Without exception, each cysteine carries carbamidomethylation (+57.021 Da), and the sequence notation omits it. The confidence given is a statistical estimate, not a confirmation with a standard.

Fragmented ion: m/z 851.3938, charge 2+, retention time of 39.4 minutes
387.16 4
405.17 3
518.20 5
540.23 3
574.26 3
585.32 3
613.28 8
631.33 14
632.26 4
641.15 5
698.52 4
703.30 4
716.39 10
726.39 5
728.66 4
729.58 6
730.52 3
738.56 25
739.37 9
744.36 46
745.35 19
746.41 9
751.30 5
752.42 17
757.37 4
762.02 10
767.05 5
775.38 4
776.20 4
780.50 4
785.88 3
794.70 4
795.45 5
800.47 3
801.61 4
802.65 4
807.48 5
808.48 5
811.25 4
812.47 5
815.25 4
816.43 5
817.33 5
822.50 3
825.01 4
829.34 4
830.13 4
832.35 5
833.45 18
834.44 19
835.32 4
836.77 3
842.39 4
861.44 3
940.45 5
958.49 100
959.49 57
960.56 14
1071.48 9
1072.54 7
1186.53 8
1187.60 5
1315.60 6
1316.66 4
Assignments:
  574.26 y5
  703.30 y6
  861.44 y8
  958.49 y9
  1071.48 y10
  1186.53 y11
  1315.60 y12
  738.56 y13 2+
  387.16 b3
  631.33 b5
  744.36 b6
  940.45 y9-H2O
  613.28 b5-H2O
  726.39 b6-H2O
  716.39 a6
  842.39 p-H2O 2+
  632.26 b5 13C
  745.35 b6 13C
  959.49 y9 13C
  1072.54 y10 13C
  1187.60 y11 13C
  1316.66 y12 13C
Putative IDs: {"LLCEDLPGTEDFVGH": "almost certain"}
PTMs: only the fixed ones; Explained intensity: 59%; Backbone bonds with an ion: 8 of 14; Measured neutral mass: 1700.773 Da; Peptide ends: one end was not made by the enzyme; Residues whose order the peaks leave open: G8-T9, D11-H15

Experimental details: Biological source: Chlorocebus aethiops. Sample details: material: affinity-purified beta2 adrenergic receptor fractions, gel band; treatment: Galpha C-terminal peptide affinity purification. Cleaved with trypsin. The measurements used Orbitrap Fusion as the mass spectrometer and CID for fragmentation. Low-resolution MS/MS; allow 0.5 m/z on fragment masses.